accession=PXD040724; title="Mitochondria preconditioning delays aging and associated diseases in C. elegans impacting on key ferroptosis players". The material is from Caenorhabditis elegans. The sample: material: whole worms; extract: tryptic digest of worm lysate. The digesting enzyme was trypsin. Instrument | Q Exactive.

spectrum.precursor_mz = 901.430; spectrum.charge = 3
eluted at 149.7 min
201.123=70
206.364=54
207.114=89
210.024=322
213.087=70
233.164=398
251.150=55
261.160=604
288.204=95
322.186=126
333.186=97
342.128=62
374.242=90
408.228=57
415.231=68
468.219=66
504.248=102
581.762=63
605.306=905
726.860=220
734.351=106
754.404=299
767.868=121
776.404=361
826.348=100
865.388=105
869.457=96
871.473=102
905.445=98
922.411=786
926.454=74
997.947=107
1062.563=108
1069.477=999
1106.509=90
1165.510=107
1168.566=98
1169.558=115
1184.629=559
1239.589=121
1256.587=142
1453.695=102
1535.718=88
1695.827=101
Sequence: IFIFSTPNHEYNAVFGMEPGEFR
Est. probability: 90%
Formula: C126H176N30O35S; Calculated mass: 2701.2635 Da; Explained intensity: 54%; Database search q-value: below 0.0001; Source protein: Small RNA 2'-O-methyltransferase (henn-1, P34283); Position in protein: 234-256; Species: Caenorhabditis elegans; Residues the ladder does not order: I1-F2, F4-N12, P19-E21, F22-R23
Fragment matches:
- 322.186: y_2
- 605.306: y_5
- 734.351: y_6
- 865.388: y_7
- 922.411: y_8
- 1069.477: y_9
- 1168.566: y_10
- 1239.589: y_11
- 261.160: b_2
- 374.242: b_3
- 767.868: b_13++
- 1169.558: b_10-NH3
- 233.164: a_2
- 408.228: int FIF